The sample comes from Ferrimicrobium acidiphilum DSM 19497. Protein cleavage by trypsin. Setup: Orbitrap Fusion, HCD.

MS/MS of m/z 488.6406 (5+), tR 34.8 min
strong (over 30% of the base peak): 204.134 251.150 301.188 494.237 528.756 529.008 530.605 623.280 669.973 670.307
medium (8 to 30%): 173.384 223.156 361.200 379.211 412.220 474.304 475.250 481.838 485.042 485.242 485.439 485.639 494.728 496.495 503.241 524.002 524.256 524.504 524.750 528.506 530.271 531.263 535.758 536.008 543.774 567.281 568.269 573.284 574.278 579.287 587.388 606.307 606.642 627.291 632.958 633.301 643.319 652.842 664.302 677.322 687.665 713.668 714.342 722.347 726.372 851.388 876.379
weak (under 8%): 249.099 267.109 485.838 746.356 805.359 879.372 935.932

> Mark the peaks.
y3 at 301.188 | b5 at 623.280 | b4 at 494.237 | y13^3+ 13C at 530.605 | b2 at 251.150 | y2 at 204.134 | y13^3+ at 530.271 | y15^3+ 13C at 606.642 | parent-NH3^5+ 13C at 485.439 | parent-NH3^5+ at 485.242 | parent-NH3^5+ 13C2 at 485.639 | b11^2+ at 677.322 | y12^2+ at 726.372 | b8^2+ at 494.728 | b6 at 722.347 | b3-H2O at 361.200 | b9^2+ at 568.269 | y15^3+ at 606.307 | y14^3+ at 573.284 | a2 at 223.156 | b15^3+ at 632.958 | b7 at 851.388 | b17^3+ at 713.668 | y9^2+ at 543.774 | int HFFA at 503.241 | y8^2+ at 475.250 | parent-H2O^5+ at 485.042 | b3 at 379.211 | y17^3+ at 687.665 | y4-H2O at 412.220 | y11^2+ at 652.842 | int EH at 267.109 | int EH-H2O at 249.099 | parent-NH3^5+ 13C3 at 485.838

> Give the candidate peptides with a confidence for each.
{"HLQDEVEHFFAHYKDLEPGK": 0.99}

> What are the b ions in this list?
b2, b3, b4, b5, b6, b7, b8, b9, b11, b15 and b17.

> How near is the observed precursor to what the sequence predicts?
The calculated m/z is 488.6404, so the error is +0.5 ppm.

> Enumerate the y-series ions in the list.
y2, y3, y8, y9, y11, y12, y13, y14, y15 and y17.

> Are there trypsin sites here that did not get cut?
1 missed, following K14.